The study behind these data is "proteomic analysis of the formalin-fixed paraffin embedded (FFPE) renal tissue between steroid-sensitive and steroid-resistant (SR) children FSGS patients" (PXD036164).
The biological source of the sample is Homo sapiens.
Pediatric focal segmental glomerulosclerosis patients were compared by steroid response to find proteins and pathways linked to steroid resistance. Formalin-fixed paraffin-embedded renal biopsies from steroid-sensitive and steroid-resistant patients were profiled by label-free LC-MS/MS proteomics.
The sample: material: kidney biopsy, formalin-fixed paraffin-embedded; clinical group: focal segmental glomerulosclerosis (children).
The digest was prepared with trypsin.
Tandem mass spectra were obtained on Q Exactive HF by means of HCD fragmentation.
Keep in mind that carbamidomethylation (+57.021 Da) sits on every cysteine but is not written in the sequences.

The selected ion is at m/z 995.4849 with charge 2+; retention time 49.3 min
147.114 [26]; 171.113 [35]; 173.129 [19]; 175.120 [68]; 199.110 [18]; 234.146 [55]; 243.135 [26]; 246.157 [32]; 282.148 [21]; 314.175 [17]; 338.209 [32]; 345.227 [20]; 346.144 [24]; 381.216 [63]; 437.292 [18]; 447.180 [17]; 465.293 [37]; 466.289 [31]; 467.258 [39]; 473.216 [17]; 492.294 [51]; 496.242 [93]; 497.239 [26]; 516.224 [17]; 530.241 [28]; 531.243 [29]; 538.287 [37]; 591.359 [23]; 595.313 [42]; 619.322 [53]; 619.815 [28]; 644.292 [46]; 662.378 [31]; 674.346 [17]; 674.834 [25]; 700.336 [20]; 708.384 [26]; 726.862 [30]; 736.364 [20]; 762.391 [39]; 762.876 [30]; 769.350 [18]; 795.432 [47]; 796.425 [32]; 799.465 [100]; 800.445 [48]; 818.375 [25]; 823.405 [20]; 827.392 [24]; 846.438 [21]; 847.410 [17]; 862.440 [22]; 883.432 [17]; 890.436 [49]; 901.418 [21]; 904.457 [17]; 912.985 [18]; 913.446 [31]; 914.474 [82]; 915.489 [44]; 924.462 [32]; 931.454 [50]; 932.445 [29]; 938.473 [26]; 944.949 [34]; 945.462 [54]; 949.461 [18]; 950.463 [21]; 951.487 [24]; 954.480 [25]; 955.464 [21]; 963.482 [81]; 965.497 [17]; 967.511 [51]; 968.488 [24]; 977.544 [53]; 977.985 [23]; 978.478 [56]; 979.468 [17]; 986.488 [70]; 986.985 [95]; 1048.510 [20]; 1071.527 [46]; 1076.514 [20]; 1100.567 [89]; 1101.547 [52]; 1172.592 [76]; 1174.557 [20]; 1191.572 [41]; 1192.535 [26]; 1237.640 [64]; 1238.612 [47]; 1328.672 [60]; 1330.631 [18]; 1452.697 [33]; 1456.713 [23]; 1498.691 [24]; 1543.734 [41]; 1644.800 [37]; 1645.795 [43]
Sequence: TPM[Oxidation]TSQK[Formyl]TFESLVDFSK 90%
PTMs: oxidation on M3 and formylation on K7 | Calculated mass: 1988.9401 Da | Explained intensity: 32% | Taxon: Homo sapiens
Marked peaks:
y1+	147.114
y2+	234.146
y3+	381.216
y4+	496.242
y5+	595.313
y6+	708.384
y7+	795.432
y8+	924.462
y9+	1071.527
y10+	1172.592
y11+	1328.672
y12+	1456.713
y13+	1543.734
y14+	1644.800
y16++	944.949
b2+	199.110
b3+	346.144
b7+	818.375
b3-CH4SO+	282.148
b8-H2O+	901.418
a2+	171.113
p-CH4SO++	963.482
p-H2O++	986.488
p-H2O++ isotope	986.985
y14+ isotope	1645.795